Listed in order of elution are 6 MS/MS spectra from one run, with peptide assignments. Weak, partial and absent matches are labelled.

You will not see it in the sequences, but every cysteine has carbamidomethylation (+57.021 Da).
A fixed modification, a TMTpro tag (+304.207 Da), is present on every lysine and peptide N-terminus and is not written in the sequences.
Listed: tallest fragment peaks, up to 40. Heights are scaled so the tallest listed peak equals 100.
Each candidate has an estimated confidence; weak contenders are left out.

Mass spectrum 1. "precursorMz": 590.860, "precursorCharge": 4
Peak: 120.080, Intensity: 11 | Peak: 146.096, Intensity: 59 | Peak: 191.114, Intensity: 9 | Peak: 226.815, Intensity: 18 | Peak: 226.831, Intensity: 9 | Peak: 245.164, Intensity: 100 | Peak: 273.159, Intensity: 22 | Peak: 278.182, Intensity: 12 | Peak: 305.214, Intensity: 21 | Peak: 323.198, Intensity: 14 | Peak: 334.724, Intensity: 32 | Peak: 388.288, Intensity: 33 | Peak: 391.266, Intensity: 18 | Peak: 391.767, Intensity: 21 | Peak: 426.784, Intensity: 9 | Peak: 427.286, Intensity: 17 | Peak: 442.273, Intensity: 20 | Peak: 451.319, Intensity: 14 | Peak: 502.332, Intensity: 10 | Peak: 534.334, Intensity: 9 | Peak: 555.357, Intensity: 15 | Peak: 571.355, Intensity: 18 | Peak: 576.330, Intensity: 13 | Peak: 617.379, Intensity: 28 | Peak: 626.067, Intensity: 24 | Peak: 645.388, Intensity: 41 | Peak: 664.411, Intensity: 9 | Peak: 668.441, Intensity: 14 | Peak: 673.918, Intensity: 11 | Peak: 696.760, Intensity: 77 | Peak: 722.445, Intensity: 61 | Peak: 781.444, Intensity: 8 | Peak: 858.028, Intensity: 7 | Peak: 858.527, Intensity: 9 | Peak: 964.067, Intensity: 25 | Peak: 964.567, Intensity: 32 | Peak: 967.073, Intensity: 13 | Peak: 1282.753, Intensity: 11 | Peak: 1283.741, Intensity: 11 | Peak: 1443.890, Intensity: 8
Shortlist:
1) LHLLTESQESRVPLK selected as M+2, probability 35%
2) another sequence or form, probability 65%
Interpreted peaks:
Peak: 120.080, Intensity: 11 = ? | Peak: 146.096, Intensity: 59 = ? | Peak: 191.114, Intensity: 9 = ? | Peak: 226.815, Intensity: 18 = ? | Peak: 226.831, Intensity: 9 = ? | Peak: 245.164, Intensity: 100 = ? | Peak: 273.159, Intensity: 22 = ? | Peak: 278.182, Intensity: 12 = b(2)^2 | Peak: 305.214, Intensity: 21 = whole tag | Peak: 323.198, Intensity: 14 = ? | Peak: 334.724, Intensity: 32 = b(3)^2 | Peak: 388.288, Intensity: 33 = ? | Peak: 391.266, Intensity: 18 = b(4)^2 | Peak: 391.767, Intensity: 21 = b(4)^2 13C | Peak: 426.784, Intensity: 9 = ? | Peak: 427.286, Intensity: 17 = ? | Peak: 442.273, Intensity: 20 = ? | Peak: 451.319, Intensity: 14 = y(1) | Peak: 502.332, Intensity: 10 = y(6)^2 | Peak: 534.334, Intensity: 9 = ? | Peak: 555.357, Intensity: 15 = b(2) | Peak: 571.355, Intensity: 18 = ? | Peak: 576.330, Intensity: 13 = ? | Peak: 617.379, Intensity: 28 = ? | Peak: 626.067, Intensity: 24 = ? | Peak: 645.388, Intensity: 41 = ? | Peak: 664.411, Intensity: 9 = ? | Peak: 668.441, Intensity: 14 = b(3) | Peak: 673.918, Intensity: 11 = ? | Peak: 696.760, Intensity: 77 = ? | Peak: 722.445, Intensity: 61 = ? | Peak: 781.444, Intensity: 8 = ? | Peak: 858.028, Intensity: 7 = ? | Peak: 858.527, Intensity: 9 = ? | Peak: 964.067, Intensity: 25 = ? | Peak: 964.567, Intensity: 32 = ? | Peak: 967.073, Intensity: 13 = ? | Peak: 1282.753, Intensity: 11 = ? | Peak: 1283.741, Intensity: 11 = ? | Peak: 1443.890, Intensity: 8 = ?

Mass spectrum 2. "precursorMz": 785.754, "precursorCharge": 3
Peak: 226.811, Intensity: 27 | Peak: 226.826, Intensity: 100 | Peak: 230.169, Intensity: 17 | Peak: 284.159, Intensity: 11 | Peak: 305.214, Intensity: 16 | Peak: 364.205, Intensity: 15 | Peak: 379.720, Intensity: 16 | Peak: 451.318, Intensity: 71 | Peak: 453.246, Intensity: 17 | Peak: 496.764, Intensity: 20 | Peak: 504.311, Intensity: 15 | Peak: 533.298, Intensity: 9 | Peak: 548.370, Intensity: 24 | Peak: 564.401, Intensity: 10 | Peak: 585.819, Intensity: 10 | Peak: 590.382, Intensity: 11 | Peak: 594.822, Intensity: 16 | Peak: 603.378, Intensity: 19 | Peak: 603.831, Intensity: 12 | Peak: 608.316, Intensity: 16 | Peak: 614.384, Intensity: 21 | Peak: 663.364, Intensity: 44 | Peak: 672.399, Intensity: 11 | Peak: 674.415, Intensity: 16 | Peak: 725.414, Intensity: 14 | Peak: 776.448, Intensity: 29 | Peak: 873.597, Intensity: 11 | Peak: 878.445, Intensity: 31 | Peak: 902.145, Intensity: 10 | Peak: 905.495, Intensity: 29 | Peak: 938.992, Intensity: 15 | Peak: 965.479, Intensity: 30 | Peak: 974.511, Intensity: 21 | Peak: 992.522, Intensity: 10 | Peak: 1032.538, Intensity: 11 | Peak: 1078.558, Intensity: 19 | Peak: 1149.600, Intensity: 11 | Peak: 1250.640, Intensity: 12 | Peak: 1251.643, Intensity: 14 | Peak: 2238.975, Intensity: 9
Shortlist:
1) AS(fo)ATIESLTALSGNVGVNYR, probability 50%
2) ASAT(fo)IESLTALSGNVGVNYR, probability 35%
3) another sequence or form, probability 15%
The doubt is over which residue is modified.
Interpreted peaks (best match):
Peak: 226.811, Intensity: 27 = ? | Peak: 226.826, Intensity: 100 = ? | Peak: 230.169, Intensity: 17 = ? | Peak: 284.159, Intensity: 11 = ? | Peak: 305.214, Intensity: 16 = whole tag | Peak: 364.205, Intensity: 15 = ? | Peak: 379.720, Intensity: 16 = ? | Peak: 451.318, Intensity: 71 = ? | Peak: 453.246, Intensity: 17 = ? | Peak: 496.764, Intensity: 20 = ? | Peak: 504.311, Intensity: 15 = ? | Peak: 533.298, Intensity: 9 = ? | Peak: 548.370, Intensity: 24 = ? | Peak: 564.401, Intensity: 10 = ? | Peak: 585.819, Intensity: 10 = ? | Peak: 590.382, Intensity: 11 = ? | Peak: 594.822, Intensity: 16 = ? | Peak: 603.378, Intensity: 19 = ? | Peak: 603.831, Intensity: 12 = ? | Peak: 608.316, Intensity: 16 = y(5) | Peak: 614.384, Intensity: 21 = ? | Peak: 663.364, Intensity: 44 = b(4) | Peak: 672.399, Intensity: 11 = ? | Peak: 674.415, Intensity: 16 = ? | Peak: 725.414, Intensity: 14 = ? | Peak: 776.448, Intensity: 29 = b(5) | Peak: 873.597, Intensity: 11 = ? | Peak: 878.445, Intensity: 31 = y(8) | Peak: 902.145, Intensity: 10 = ? | Peak: 905.495, Intensity: 29 = b(6) | Peak: 938.992, Intensity: 15 = ? | Peak: 965.479, Intensity: 30 = y(9) | Peak: 974.511, Intensity: 21 = b(7)-H2O | Peak: 992.522, Intensity: 10 = b(7) | Peak: 1032.538, Intensity: 11 = ? | Peak: 1078.558, Intensity: 19 = y(10) | Peak: 1149.600, Intensity: 11 = y(11) | Peak: 1250.640, Intensity: 12 = y(12) | Peak: 1251.643, Intensity: 14 = y(12) 13C | Peak: 2238.975, Intensity: 9 = ?

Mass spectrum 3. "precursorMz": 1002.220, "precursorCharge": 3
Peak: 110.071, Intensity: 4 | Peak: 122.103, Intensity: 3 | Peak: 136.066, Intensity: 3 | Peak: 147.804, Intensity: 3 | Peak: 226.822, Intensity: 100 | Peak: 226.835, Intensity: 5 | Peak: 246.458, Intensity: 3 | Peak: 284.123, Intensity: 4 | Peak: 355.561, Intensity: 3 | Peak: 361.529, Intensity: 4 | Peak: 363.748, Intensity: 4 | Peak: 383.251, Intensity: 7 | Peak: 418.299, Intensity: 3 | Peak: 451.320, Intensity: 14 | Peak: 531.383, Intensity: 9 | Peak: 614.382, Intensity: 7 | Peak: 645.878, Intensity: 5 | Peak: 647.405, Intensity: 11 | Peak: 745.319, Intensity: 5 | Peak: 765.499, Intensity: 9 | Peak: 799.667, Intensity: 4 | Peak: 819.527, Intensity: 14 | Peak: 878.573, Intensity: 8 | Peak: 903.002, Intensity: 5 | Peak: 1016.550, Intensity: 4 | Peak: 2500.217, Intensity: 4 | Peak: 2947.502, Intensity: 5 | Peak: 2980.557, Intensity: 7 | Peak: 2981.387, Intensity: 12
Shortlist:
1) LLPHIPADQ(deam)FPAQALACELYK, probability 80%
2) LLPHIPADQFPAQ(deam)ALACELYK, probability 5%
Interpreted peaks (best match):
Peak: 110.071, Intensity: 4 = immonium H | Peak: 122.103, Intensity: 3 = ? | Peak: 136.066, Intensity: 3 = ? | Peak: 147.804, Intensity: 3 = ? | Peak: 226.822, Intensity: 100 = ? | Peak: 226.835, Intensity: 5 = ? | Peak: 246.458, Intensity: 3 = ? | Peak: 284.123, Intensity: 4 = PAD internal | Peak: 355.561, Intensity: 3 = ? | Peak: 361.529, Intensity: 4 = ? | Peak: 363.748, Intensity: 4 = ? | Peak: 383.251, Intensity: 7 = b(4)^2 | Peak: 418.299, Intensity: 3 = b(1) | Peak: 451.320, Intensity: 14 = y(1) | Peak: 531.383, Intensity: 9 = b(2) | Peak: 614.382, Intensity: 7 = y(2) | Peak: 645.878, Intensity: 5 = b(9)^2 | Peak: 647.405, Intensity: 11 = ? | Peak: 745.319, Intensity: 5 = ? | Peak: 765.499, Intensity: 9 = b(4) | Peak: 799.667, Intensity: 4 = ? | Peak: 819.527, Intensity: 14 = ? | Peak: 878.573, Intensity: 8 = b(5) | Peak: 903.002, Intensity: 5 = b(14)^2 | Peak: 1016.550, Intensity: 4 = y(5) | Peak: 2500.217, Intensity: 4 = ? | Peak: 2947.502, Intensity: 5 = ? | Peak: 2980.557, Intensity: 7 = ? | Peak: 2981.387, Intensity: 12 = ?

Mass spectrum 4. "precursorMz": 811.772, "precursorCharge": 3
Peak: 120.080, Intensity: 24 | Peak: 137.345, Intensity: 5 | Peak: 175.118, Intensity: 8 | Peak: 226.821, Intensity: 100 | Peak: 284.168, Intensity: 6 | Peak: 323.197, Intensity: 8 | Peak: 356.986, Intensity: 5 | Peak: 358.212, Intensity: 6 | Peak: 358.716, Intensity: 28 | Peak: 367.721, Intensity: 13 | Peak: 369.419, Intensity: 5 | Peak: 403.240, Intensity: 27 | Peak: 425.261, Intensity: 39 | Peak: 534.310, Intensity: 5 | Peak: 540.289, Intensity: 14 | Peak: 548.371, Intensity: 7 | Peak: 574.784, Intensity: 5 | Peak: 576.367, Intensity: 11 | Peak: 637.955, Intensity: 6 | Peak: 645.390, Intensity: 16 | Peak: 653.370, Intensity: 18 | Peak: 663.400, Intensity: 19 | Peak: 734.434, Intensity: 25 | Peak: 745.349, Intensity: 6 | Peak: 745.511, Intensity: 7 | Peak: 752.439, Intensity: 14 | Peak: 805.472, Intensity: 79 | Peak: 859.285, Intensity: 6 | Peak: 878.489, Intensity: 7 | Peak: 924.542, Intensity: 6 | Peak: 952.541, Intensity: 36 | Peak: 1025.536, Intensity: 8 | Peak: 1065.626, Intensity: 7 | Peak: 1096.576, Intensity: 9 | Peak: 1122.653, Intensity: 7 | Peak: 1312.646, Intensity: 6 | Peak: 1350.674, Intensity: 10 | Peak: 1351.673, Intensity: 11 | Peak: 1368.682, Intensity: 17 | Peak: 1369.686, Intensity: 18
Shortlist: no confident match

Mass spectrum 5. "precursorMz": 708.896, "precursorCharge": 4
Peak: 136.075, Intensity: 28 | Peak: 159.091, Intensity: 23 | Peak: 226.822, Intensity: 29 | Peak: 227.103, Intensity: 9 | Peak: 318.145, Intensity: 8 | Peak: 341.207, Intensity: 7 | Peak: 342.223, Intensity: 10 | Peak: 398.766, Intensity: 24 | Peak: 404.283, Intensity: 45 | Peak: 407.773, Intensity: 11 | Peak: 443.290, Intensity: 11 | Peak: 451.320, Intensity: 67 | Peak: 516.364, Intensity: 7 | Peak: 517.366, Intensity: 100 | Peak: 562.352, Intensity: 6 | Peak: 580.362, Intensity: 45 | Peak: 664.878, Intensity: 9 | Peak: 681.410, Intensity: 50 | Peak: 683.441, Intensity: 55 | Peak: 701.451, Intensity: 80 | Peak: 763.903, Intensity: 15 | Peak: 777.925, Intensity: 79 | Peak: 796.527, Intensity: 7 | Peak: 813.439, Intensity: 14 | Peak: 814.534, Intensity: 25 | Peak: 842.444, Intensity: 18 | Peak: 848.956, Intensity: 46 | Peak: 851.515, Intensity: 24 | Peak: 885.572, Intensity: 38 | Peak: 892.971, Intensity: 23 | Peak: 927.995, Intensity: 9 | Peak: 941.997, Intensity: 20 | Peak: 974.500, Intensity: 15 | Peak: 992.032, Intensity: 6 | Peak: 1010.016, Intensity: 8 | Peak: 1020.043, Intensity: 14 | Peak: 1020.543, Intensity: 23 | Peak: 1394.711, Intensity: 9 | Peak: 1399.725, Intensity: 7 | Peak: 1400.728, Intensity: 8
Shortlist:
1) VIPSIAYTEPEVAWVGLTEK with a sodium ion in place of a proton (+21.982 Da); the site is not settled, probability 90%
Interpreted peaks:
Peak: 136.075, Intensity: 28 = immonium Y | Peak: 159.091, Intensity: 23 = immonium W | Peak: 226.822, Intensity: 29 = ? | Peak: 227.103, Intensity: 9 = EP internal | Peak: 318.145, Intensity: 8 = ? | Peak: 341.207, Intensity: 7 = y(3)^2 | Peak: 342.223, Intensity: 10 = ? | Peak: 398.766, Intensity: 24 = ? | Peak: 404.283, Intensity: 45 = b(1) | Peak: 407.773, Intensity: 11 = ? | Peak: 443.290, Intensity: 11 = ? | Peak: 451.320, Intensity: 67 = y(1) | Peak: 516.364, Intensity: 7 = ? | Peak: 517.366, Intensity: 100 = b(2) | Peak: 562.352, Intensity: 6 = y(2)-H2O | Peak: 580.362, Intensity: 45 = y(2) | Peak: 664.878, Intensity: 9 = ? | Peak: 681.410, Intensity: 50 = y(3) | Peak: 683.441, Intensity: 55 = b(4)-H2O | Peak: 701.451, Intensity: 80 = b(4) | Peak: 763.903, Intensity: 15 = ? | Peak: 777.925, Intensity: 79 = y(11)^2 | Peak: 796.527, Intensity: 7 = b(5)-H2O | Peak: 813.439, Intensity: 14 = ? | Peak: 814.534, Intensity: 25 = b(5) | Peak: 842.444, Intensity: 18 = y(12)^2 | Peak: 848.956, Intensity: 46 = ? | Peak: 851.515, Intensity: 24 = y(5) | Peak: 885.572, Intensity: 38 = b(6) | Peak: 892.971, Intensity: 23 = y(13)^2 | Peak: 927.995, Intensity: 9 = ? | Peak: 941.997, Intensity: 20 = ? | Peak: 974.500, Intensity: 15 = y(14)^2 | Peak: 992.032, Intensity: 6 = ? | Peak: 1010.016, Intensity: 8 = y(15)^2 | Peak: 1020.043, Intensity: 14 = ? | Peak: 1020.543, Intensity: 23 = ? | Peak: 1394.711, Intensity: 9 = ? | Peak: 1399.725, Intensity: 7 = ? | Peak: 1400.728, Intensity: 8 = ?

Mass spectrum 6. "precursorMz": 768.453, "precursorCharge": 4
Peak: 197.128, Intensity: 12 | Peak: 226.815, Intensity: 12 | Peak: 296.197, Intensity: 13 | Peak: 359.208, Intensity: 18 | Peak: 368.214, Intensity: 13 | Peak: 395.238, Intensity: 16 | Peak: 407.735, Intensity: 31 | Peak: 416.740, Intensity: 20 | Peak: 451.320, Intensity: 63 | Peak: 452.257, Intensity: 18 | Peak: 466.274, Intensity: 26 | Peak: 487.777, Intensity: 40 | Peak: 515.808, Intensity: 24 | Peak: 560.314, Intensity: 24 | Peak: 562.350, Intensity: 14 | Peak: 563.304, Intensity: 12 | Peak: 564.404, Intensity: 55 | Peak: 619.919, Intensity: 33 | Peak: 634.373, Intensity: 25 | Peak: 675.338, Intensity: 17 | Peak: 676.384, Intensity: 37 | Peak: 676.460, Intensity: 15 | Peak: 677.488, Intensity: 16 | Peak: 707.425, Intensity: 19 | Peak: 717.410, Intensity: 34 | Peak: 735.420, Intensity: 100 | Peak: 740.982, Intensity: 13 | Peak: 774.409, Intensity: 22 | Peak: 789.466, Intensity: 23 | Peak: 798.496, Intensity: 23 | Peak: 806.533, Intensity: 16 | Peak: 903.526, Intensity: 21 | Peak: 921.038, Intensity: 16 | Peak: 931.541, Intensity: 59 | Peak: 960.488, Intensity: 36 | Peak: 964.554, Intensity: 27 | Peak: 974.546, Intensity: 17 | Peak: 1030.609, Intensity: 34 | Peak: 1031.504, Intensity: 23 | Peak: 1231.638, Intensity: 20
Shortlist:
1) S(fo)TLTPVVISNMDEIKELIK, probability 50%
2) ST(fo)LTPVVISNMDEIKELIK, probability 35%
The doubt is over which residue is modified.
Interpreted peaks (best match):
Peak: 197.128, Intensity: 12 = PV internal | Peak: 226.815, Intensity: 12 = ? | Peak: 296.197, Intensity: 13 = PVV internal | Peak: 359.208, Intensity: 18 = ? | Peak: 368.214, Intensity: 13 = ? | Peak: 395.238, Intensity: 16 = ? | Peak: 407.735, Intensity: 31 = ? | Peak: 416.740, Intensity: 20 = ? | Peak: 451.320, Intensity: 63 = y(1) | Peak: 452.257, Intensity: 18 = ? | Peak: 466.274, Intensity: 26 = ? | Peak: 487.777, Intensity: 40 = ? | Peak: 515.808, Intensity: 24 = ? | Peak: 560.314, Intensity: 24 = ? | Peak: 562.350, Intensity: 14 = KE internal | Peak: 563.304, Intensity: 12 = ? | Peak: 564.404, Intensity: 55 = y(2) | Peak: 619.919, Intensity: 33 = y(5)^2 | Peak: 634.373, Intensity: 25 = b(3) | Peak: 675.338, Intensity: 17 = ? | Peak: 676.384, Intensity: 37 = ? | Peak: 676.460, Intensity: 15 = y(6)^2 | Peak: 677.488, Intensity: 16 = y(3) | Peak: 707.425, Intensity: 19 = a(4) | Peak: 717.410, Intensity: 34 = b(4)-H2O | Peak: 735.420, Intensity: 100 = b(4) | Peak: 740.982, Intensity: 13 = y(7)^2 | Peak: 774.409, Intensity: 22 = ? | Peak: 789.466, Intensity: 23 = ? | Peak: 798.496, Intensity: 23 = y(8)^2 | Peak: 806.533, Intensity: 16 = y(4) | Peak: 903.526, Intensity: 21 = ? | Peak: 921.038, Intensity: 16 = y(10)^2 | Peak: 931.541, Intensity: 59 = b(6) | Peak: 960.488, Intensity: 36 = ? | Peak: 964.554, Intensity: 27 = y(11)^2 | Peak: 974.546, Intensity: 17 = ? | Peak: 1030.609, Intensity: 34 = b(7) | Peak: 1031.504, Intensity: 23 = ? | Peak: 1231.638, Intensity: 20 = ?

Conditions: enzyme=trypsin. The measurements were made on Orbitrap Fusion Lumos.